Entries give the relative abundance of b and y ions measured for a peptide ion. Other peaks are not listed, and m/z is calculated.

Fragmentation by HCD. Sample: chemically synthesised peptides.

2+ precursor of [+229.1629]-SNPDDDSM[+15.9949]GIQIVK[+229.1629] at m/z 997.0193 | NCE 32
317.202	20	b1
376.276	100	y1
431.245	60	b2
475.344	45	y2
528.298	5	b3
588.428	23	y3
643.325	47	b4
716.487	33	y4
758.352	73	b5
781.900	5	y12^2+
829.571	5	y5
873.379	56	b6
886.592	17	y6
960.411	11	b7
1033.628	3	y7
1107.446	4	b8
1120.660	16	y8
1164.468	8	b9
1235.687	16	y9
1277.552	9	b10
1350.714	7	y10
1405.610	8	b11
1518.694	6	b12
1562.793	7	y12
1617.763	9	b13

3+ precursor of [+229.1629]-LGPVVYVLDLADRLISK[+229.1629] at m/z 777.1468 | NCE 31
343.254	27	b1
376.276	20	y1
400.276	11	b2
423.292	71	y5^2+
463.308	13	y2
572.866	100	y8^2+
576.392	10	y3
596.397	6	b4
630.380	4	y9^2+
686.922	2	y10^2+
689.476	9	y4
695.465	12	b5
736.456	3	y11^2+
817.988	6	y12^2+
820.982	8	b13^2+
858.529	10	b6
867.522	6	y13^2+
877.524	3	b14^2+
934.066	3	b15^2+
957.597	6	b7
965.582	23	y15^2+
977.582	3	b16^2+
994.093	45	y16^2+
1070.681	5	b8
1185.708	42	b9
1298.792	2	b10
1484.856	20	b12

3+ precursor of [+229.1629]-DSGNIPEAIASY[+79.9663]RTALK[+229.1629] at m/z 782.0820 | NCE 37
345.197	39	b1
376.276	64	y1
409.276	4	y5^2+
432.229	11	b2
489.251	11	b3
489.360	18	y2
560.397	19	y3
574.307	8	y7^2+
603.294	67	b4
609.826	19	y8^2+
661.445	25	y4
666.368	11	y9^2+
701.886	37	y10^2+
716.378	100	b5
814.934	62	y12^2+
842.401	6	b13^2+
871.476	7	y13^2+
928.443	6	b15^2+
942.473	19	b7
957.008	6	y15^2+
984.985	8	b16^2+
1000.524	20	y16^2+
1013.510	20	b8
1126.594	8	b9
1197.631	6	b10
1218.645	8	y8
1628.861	10	y12

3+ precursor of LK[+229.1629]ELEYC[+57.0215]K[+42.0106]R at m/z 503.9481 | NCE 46
175.119	75	y1
236.178	2	b2^2+
253.131	2	y3^2+
345.224	27	y2
471.349	100	b2
503.295	4	b6^2+
505.255	53	y3
600.392	77	b3
668.318	62	y4
698.876	2	y8^2+
713.476	3	b4
797.361	39	y5
910.445	5	y6
1039.488	1	y7

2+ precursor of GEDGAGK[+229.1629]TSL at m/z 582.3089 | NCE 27
132.102	8	y1
187.071	36	b2
219.134	18	y2
302.098	18	b3
320.182	34	y3
359.120	12	b4
403.253	12	y6^2+
430.157	26	b5
431.763	28	y7^2+
473.246	40	b8^2+
489.277	64	y8^2+
516.762	40	b9^2+
677.440	13	y4
734.461	100	y5
805.498	18	y6
844.436	41	b7
862.520	18	y7
977.547	29	y8